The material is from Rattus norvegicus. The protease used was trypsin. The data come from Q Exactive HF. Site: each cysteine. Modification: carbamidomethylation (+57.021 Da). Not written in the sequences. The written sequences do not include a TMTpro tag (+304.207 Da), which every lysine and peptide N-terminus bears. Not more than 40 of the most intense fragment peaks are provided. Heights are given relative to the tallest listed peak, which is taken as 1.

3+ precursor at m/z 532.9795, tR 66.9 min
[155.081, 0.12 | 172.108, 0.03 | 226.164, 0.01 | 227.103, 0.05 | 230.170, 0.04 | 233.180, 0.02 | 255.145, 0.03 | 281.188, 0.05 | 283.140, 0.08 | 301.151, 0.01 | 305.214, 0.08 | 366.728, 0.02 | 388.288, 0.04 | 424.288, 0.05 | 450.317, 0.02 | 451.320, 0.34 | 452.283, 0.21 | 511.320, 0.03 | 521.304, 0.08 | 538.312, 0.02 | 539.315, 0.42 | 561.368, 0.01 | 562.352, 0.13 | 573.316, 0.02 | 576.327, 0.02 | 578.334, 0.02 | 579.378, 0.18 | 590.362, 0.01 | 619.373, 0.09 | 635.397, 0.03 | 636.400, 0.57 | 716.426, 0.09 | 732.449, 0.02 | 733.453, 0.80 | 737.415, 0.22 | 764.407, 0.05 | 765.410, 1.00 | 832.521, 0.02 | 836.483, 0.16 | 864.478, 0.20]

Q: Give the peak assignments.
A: 765.410: b4, 733.453: y4, 636.400: y3, 539.315: b2, 451.320: y1, 737.415: a4, 452.283: b1, 864.478: b5, 579.378: y2, 836.483: a5, 562.352: y2-NH3, 155.081: internal PG, 619.373: y3-NH3, 716.426: y4-NH3, 521.304: b2-H2O, 283.140: internal PGQ, 305.214: whole tag, 227.103: internal PE, 424.288: a1, 511.320: a2, 832.521: y5, 561.368: y2-H2O, 226.164: y1 2+

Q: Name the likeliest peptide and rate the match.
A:
1) FSPEVPGQK (prob. 0.99)

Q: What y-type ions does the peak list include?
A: y1, y2, y3, y4 and y5.